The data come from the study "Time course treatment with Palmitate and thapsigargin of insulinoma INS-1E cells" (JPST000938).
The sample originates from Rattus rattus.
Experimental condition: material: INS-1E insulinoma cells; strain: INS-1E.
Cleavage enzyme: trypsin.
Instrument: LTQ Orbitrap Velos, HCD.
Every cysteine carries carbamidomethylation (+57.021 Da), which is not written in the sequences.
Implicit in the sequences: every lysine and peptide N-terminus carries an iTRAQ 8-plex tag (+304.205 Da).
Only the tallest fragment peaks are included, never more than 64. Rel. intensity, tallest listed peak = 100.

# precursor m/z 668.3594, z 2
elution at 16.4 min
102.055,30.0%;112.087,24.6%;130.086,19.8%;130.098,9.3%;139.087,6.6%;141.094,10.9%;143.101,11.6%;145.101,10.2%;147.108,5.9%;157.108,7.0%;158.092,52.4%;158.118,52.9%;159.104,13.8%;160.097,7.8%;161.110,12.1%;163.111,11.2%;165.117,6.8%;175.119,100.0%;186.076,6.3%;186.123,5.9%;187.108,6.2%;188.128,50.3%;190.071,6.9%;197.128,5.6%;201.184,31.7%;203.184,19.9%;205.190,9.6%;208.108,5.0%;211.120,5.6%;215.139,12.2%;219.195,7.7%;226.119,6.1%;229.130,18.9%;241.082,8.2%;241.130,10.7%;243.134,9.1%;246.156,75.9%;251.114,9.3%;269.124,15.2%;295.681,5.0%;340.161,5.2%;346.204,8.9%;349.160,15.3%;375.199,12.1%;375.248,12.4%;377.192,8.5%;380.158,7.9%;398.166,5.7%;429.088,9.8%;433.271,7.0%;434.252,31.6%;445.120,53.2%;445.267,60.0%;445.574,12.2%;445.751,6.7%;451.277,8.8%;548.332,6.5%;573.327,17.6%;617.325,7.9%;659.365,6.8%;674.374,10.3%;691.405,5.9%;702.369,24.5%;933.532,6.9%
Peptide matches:
1. ERELEEAR	0.99
Elemental formula: C48[13C]7H94N17[15N]O20 | Calculated monoisotopic mass: 1334.7097 Da | Backbone bonds with an ion: 5 of 7 | Measured neutral mass: 1334.704 Da | Order not fixed by the main ion series: R2-E3, L4-E5
Ion assignments: 102.055 immonium E; 112.087 immonium R-NH3; 157.108 y1-H2O; 158.092 y1-NH3; 175.119 y1; 229.130 y2-NH3; 246.156 y2; 375.199 y3; 434.252 b1; 573.327 b2-NH3; 617.325 y5; 691.405 a3; 702.369 b3-NH3